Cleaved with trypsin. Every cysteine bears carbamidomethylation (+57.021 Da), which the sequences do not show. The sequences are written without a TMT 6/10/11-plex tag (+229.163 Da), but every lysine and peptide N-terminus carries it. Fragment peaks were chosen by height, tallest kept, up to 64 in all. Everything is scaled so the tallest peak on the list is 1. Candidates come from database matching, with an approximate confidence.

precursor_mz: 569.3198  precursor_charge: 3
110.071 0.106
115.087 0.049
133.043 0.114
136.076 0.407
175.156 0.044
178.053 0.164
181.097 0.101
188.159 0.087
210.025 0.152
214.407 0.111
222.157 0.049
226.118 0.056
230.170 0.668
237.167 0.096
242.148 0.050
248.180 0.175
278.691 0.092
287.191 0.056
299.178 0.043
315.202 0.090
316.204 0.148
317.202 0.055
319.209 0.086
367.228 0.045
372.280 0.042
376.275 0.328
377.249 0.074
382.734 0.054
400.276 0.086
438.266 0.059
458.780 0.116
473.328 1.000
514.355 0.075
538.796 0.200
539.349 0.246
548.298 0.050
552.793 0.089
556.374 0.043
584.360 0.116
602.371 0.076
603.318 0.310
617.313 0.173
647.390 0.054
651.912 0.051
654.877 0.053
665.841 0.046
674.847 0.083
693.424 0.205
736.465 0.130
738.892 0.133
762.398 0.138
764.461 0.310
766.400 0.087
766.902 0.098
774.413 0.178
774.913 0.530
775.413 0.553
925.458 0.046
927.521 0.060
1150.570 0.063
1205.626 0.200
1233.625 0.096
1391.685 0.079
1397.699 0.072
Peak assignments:
376.275: y1
473.328: y2
237.167: y2(2+)
602.371: y3
762.398: y4
925.458: y5
1150.570: y8
287.191: b1
400.276: b2
556.374: b3
278.691: b3(2+)
552.793: b8(2+)
1233.625: b9
617.313: b9(2+)
665.841: b10(2+)
584.360: y3-H2O
539.349: b3-NH3
693.424: b5-NH3
764.461: b6-NH3
382.734: b6-NH3(2+)
927.521: b7-NH3
372.280: a2
1205.626: a9
226.118: int. PGA
133.043: Imm-C(cam)
136.076: Imm-Y
230.170: intact tag
Putative peptide: GIRPGAYCEPK
Posterior probability: 99%
Modifications: only the fixed ones | Chemical formula: C70[13C]8H126N18[15N]2O20S | Calculated mass: 1704.9387 Da | Error: -0.7 ppm | Explained intensity: 52% | Bonds covered: 8 of 10 | Neutral mass: 1704.938 Da